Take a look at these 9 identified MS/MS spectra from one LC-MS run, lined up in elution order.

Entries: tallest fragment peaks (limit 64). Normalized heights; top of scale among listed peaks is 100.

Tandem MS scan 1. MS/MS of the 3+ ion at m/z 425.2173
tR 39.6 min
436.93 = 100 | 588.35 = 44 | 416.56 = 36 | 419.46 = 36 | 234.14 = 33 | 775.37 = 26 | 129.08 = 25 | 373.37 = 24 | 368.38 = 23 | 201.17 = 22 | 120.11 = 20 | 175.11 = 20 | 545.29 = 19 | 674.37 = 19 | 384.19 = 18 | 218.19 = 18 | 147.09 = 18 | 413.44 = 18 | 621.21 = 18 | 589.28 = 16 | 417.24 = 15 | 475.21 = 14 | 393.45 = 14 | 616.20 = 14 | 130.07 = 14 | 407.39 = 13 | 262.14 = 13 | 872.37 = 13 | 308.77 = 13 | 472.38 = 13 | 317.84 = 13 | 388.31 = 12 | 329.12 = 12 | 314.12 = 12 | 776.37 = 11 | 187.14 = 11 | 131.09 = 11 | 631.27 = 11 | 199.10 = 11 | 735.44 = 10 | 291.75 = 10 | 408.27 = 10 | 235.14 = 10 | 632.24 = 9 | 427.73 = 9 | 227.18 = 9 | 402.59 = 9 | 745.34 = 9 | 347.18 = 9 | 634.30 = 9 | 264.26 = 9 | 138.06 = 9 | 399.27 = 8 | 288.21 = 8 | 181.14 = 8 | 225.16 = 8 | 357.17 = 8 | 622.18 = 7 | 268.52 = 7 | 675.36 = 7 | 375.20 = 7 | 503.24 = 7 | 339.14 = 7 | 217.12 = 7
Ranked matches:
- QDSAPTEEKLR: almost certain
Mass error: -0.7 ppm; Observed mass: 1272.630 Da
Ion assignments: 436.93 [y7²⁺], 419.46 [parent-H2O³⁺], 775.37 [y6], 175.11 [y1], 545.29 [y4], 674.37 [y5], 384.19 [b4-H2O], 472.38 [y8²⁺], 388.31 [y6²⁺], 314.12 [b3-NH3], 776.37 [y6 isotope], 291.75 [b6-H2O²⁺ or y7³⁺], 399.27 [y3-NH3], 288.21 [y2], 675.36 [y5 isotope]

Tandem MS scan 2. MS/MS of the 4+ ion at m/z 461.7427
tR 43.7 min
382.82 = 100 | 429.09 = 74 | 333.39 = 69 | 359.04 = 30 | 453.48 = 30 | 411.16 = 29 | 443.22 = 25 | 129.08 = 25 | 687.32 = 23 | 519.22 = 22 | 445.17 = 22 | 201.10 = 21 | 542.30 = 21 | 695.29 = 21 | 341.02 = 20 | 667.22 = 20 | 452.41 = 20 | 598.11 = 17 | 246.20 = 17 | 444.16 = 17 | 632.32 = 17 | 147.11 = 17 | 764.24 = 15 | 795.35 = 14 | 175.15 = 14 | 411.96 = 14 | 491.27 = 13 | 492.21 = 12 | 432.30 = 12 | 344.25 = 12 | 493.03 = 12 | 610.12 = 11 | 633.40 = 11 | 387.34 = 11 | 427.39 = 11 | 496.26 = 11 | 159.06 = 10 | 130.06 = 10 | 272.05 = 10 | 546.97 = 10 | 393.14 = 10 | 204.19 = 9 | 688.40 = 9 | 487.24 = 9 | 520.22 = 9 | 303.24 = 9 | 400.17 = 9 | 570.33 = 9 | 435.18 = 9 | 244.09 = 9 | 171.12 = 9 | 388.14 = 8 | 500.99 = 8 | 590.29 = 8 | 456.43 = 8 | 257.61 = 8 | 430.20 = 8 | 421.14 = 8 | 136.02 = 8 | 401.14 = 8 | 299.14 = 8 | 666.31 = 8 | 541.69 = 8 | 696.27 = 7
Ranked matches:
- NAKDIPSDTQSPVSTKR: almost certain
Mass error: -1.0 ppm; Observed mass: 1842.942 Da
Ion assignments: 429.09 [b4], 411.16 [b4-H2O], 687.32 [y6], 542.30 [b5], 175.15 [y1], 491.27 [y4], 688.40 [y6 isotope], 303.24 [y2], 590.29 [y5], 430.20 [b4 isotope], 421.14 [b8²⁺]

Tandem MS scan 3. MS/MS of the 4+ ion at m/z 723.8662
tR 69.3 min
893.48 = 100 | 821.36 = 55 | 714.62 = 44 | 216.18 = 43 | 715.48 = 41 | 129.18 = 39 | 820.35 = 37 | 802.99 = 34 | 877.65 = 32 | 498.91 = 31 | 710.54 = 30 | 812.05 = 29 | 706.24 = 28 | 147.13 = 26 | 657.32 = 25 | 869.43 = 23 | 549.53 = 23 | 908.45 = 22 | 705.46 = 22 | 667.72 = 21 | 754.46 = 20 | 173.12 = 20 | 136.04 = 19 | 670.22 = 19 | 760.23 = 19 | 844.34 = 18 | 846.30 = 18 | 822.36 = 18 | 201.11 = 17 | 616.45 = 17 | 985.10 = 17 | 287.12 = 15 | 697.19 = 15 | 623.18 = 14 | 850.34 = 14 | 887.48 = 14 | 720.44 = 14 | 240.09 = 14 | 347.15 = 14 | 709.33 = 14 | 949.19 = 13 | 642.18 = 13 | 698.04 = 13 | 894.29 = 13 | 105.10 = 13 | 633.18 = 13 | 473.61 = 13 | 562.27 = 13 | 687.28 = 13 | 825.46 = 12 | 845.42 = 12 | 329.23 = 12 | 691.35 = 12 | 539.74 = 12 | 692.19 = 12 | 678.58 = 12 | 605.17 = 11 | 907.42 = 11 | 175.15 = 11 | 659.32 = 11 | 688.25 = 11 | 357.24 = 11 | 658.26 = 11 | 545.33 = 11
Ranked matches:
- SQAAEKPLVSQMDDKMHPQIIQQNR: almost certain
Mass error: -0.9 ppm; Observed mass: 2891.436 Da
Ion assignments: 893.48 [y23³⁺], 216.18 [b2], 802.99 [y20³⁺], 877.65 [y14²⁺], 498.91 [y8²⁺], 812.05 [y13²⁺], 754.46 [y12²⁺ or y6-NH3], 985.10 [y16²⁺], 287.12 [b3], 949.19 [b17²⁺], 633.18 [b17³⁺ or y10²⁺], 825.46 [b8], 175.15 [y1], 545.33 [y4]

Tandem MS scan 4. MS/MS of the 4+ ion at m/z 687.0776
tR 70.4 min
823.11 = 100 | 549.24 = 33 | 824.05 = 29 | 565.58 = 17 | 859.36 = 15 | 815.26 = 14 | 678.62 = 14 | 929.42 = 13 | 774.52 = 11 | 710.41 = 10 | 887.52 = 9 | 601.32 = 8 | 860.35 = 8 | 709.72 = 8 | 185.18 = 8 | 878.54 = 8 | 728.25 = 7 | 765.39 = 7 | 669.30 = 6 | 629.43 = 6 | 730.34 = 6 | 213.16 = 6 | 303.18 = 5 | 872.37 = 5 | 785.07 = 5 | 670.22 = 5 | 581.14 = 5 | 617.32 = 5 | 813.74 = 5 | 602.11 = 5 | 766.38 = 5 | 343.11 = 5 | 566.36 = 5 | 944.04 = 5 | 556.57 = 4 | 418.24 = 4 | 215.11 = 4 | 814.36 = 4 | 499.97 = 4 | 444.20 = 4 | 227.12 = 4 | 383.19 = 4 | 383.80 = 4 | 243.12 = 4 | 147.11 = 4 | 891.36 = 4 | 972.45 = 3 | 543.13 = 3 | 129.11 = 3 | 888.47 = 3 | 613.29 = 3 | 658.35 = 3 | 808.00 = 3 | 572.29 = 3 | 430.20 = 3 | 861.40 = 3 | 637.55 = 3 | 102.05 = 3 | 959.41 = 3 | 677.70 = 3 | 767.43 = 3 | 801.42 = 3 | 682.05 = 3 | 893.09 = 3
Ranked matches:
- KC[+57.0215]GALSLELEPEGC[+57.0215]PENTGTSPSRR: highly likely
Mass error: -1.6 ppm; Observed mass: 2744.281 Da
Ion assignments: 823.11 [y15²⁺], 549.24 [y15³⁺], 859.36 [b8], 774.52 [y14²⁺], 887.52 [y16²⁺], 601.32 [y11²⁺], 860.35 [b8 isotope], 730.34 [b7], 617.32 [b6], 944.04 [y17²⁺], 418.24 [y3], 972.45 [b9]

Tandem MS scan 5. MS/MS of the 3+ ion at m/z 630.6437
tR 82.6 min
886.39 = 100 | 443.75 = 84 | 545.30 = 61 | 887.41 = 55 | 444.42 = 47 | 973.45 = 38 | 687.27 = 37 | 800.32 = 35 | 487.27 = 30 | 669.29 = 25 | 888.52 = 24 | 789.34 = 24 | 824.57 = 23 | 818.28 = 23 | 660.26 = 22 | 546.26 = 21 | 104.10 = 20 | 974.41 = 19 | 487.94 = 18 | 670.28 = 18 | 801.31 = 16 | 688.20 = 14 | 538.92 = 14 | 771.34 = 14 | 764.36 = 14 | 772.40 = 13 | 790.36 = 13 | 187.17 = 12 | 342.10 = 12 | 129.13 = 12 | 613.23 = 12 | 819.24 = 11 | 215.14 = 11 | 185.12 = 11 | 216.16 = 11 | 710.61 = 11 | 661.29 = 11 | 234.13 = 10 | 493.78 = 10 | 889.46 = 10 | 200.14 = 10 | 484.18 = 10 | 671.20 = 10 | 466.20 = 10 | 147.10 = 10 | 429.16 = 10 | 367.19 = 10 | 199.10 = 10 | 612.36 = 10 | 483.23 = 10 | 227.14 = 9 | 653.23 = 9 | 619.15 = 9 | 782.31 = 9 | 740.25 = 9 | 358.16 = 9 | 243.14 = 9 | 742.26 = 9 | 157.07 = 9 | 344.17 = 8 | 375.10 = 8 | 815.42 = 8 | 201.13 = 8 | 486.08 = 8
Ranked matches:
- QATTVEGMVSPEDPTLSK: almost certain
Mass error: +0.2 ppm; Observed mass: 1888.909 Da
Ion assignments: 886.39 [y8], 443.75 [y8²⁺], 545.30 [y5], 887.41 [y8 isotope], 973.45 [y9], 687.27 [b7], 800.32 [b8-H2O], 487.27 [y9²⁺], 669.29 [b7-H2O], 789.34 [y7], 818.28 [b8], 660.26 [y6], 546.26 [y5 isotope], 104.10 [Imm-M], 974.41 [y9 isotope], 688.20 [b7 isotope], 771.34 [y7-H2O], 790.36 [y7 isotope], 613.23 [b6-NH3], 819.24 [b8 isotope], 661.29 [y6 isotope], 234.13 [y2], 200.14 [b2], 484.18 [b5-NH3], 147.10 [y1], 483.23 [b5-H2O]

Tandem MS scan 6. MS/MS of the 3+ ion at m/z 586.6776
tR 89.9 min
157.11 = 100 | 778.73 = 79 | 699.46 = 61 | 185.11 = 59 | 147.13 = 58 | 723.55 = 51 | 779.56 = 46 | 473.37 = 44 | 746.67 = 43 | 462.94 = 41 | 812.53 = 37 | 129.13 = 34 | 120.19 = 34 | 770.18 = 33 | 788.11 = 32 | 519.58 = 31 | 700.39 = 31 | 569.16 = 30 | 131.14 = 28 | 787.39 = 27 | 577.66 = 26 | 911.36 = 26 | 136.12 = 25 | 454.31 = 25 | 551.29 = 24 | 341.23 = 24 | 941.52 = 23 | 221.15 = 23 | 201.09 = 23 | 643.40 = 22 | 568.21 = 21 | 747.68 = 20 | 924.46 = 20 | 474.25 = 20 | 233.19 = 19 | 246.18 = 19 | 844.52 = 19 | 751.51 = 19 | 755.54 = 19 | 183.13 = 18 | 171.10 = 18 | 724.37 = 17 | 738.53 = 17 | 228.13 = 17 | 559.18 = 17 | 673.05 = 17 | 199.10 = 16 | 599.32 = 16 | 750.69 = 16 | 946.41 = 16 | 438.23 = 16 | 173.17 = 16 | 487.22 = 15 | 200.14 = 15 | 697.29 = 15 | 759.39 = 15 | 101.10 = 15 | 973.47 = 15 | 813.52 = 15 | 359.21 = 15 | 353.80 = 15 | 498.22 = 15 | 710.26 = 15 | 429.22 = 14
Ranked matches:
- ALQTM[+15.9949]KQELLINLVK: almost certain
Mass error: -0.6 ppm; Observed mass: 1757.011 Da
Ion assignments: 157.11 [a2], 699.46 [y6], 185.11 [b2], 147.13 [y1], 723.55 [y12²⁺], 473.37 [y4], 812.53 [y7], 129.13 [y1-H2O], 787.39 [y13²⁺], 341.23 [y3-H2O], 941.52 [y8], 643.40 [b11²⁺], 246.18 [y2], 228.13 [y2-H2O], 673.05 [y11²⁺], 599.32 [y10²⁺], 946.41 [b8], 813.52 [y7 isotope], 359.21 [y3]

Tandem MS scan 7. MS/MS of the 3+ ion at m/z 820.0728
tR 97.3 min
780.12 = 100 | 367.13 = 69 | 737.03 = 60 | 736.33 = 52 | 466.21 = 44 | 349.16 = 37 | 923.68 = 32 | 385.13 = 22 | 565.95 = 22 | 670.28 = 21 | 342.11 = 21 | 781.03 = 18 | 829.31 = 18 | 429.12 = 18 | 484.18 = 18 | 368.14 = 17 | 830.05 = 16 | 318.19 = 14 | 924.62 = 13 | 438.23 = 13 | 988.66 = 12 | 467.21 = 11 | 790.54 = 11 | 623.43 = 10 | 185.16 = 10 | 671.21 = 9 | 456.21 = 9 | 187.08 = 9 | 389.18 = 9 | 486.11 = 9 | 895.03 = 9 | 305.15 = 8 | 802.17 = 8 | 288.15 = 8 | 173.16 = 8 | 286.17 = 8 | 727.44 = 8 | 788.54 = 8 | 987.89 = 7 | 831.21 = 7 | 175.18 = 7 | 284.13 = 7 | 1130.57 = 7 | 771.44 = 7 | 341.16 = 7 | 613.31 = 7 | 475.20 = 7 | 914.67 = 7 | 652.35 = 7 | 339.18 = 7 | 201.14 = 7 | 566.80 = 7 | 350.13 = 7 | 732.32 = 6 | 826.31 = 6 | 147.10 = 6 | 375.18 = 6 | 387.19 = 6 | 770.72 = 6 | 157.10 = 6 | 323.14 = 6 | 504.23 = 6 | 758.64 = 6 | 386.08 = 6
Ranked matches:
- [-17.0265]-QATTVEGMVSPEDPTLSKEGLSAK: almost certain
Mass error: +0.8 ppm; Observed mass: 2457.197 Da
Ion assignments: 780.12 [y15²⁺], 367.13 [b4-H2O or y7²⁺], 736.33 [y14²⁺], 466.21 [b5-H2O], 923.68 [y18²⁺], 385.13 [b4], 565.95 [y11²⁺], 670.28 [b7], 829.31 [y16²⁺], 484.18 [b5], 467.21 [b5-H2O isotope], 623.43 [y12²⁺], 671.21 [b7 isotope], 456.21 [a5], 895.03 [y17²⁺], 305.15 [y3], 288.15 [y3-NH3], 727.44 [y14-H2O²⁺], 987.89 [y19²⁺], 284.13 [b3], 1130.57 [y11], 613.31 [b6], 475.20 [y5], 652.35 [b7-H2O], 201.14 [y2-NH3], 732.32 [y7], 147.10 [y1], 386.08 [b4 isotope]

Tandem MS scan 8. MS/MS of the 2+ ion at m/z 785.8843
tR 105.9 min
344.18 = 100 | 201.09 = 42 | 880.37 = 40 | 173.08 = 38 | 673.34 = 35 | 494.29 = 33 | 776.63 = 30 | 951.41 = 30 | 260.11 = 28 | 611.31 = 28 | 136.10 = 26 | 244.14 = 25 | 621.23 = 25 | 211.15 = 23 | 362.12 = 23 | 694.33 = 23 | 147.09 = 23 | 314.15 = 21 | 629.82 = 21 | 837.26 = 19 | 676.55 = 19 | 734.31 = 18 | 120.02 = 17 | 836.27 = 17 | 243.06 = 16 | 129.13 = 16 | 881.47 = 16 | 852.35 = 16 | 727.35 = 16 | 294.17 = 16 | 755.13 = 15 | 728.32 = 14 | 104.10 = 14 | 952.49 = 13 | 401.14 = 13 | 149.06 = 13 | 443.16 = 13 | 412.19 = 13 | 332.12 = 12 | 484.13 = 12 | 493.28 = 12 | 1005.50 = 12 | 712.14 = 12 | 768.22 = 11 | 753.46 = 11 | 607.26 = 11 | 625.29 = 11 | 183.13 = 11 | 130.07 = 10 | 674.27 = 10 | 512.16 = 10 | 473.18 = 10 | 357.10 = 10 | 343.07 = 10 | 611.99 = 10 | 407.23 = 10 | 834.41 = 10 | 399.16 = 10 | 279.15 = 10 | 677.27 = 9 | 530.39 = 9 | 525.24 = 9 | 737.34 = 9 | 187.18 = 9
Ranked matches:
- SLMQC[+57.0215]AGESISLFK: almost certain
Mass error: +0.6 ppm; Observed mass: 1569.754 Da
Ion assignments: 201.09 [b2], 880.37 [y8], 173.08 [a2], 673.34 [b6-H2O], 494.29 [y4], 776.63 [parent-H2O²⁺], 951.41 [y9], 694.33 [y6], 147.09 [y1], 314.15 [b3-H2O], 120.02 [Imm-F], 129.13 [y1-H2O], 881.47 [y8 isotope], 294.17 [y2], 104.10 [Imm-M], 952.49 [y9 isotope], 443.16 [b4-NH3], 412.19 [y7²⁺], 332.12 [b3], 607.26 [y5], 183.13 [b2-H2O], 407.23 [y3]

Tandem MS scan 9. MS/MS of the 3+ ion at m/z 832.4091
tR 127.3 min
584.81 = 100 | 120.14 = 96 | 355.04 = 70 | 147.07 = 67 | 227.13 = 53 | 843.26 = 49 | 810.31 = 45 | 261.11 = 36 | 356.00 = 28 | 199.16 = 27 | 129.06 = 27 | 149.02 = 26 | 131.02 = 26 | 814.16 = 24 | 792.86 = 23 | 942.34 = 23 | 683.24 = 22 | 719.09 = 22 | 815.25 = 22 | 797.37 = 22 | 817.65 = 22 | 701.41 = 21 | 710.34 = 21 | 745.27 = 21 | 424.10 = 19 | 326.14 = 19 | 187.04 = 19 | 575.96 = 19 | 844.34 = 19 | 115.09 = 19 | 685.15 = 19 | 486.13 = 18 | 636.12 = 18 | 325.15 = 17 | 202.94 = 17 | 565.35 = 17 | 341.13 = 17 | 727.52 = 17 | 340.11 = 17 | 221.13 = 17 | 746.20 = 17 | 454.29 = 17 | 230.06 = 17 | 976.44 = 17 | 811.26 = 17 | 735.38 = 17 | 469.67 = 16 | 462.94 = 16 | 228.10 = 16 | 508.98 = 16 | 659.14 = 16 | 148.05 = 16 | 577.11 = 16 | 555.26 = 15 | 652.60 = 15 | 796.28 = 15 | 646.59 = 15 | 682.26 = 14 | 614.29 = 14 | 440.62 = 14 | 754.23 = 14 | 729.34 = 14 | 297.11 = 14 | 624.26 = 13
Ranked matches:
- ILLLQNDPC[+57.0215]LFPEVC[+57.0215]QMYNK: almost certain
Mass error: -0.2 ppm; Observed mass: 2494.205 Da
Ion assignments: 584.81 [y9²⁺], 120.14 [Imm-F], 147.07 [y1], 227.13 [b2], 843.26 [y6], 810.31 [b7], 261.11 [y2], 199.16 [a2], 129.06 [y1-H2O], 131.02 [y2²⁺], 942.34 [y7], 683.24 [y5], 424.10 [y3], 844.34 [y6 isotope], 340.11 [b3], 811.26 [b7 isotope], 555.26 [y4]

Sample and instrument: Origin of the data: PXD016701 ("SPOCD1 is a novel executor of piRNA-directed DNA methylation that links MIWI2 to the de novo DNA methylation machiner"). Biological source: Mus musculus. Sample conditions: material: foetal testis; time: embryonic day 16.5; genotype: Spocd1 HA-tagged (Spocd1HA/+); treatment: benzonase; extract: anti-HA immunoprecipitation. Enzyme: trypsin. Acquisition: HCD on Orbitrap Fusion Lumos. Fragments were measured at unit resolution, so match them within 0.5 m/z.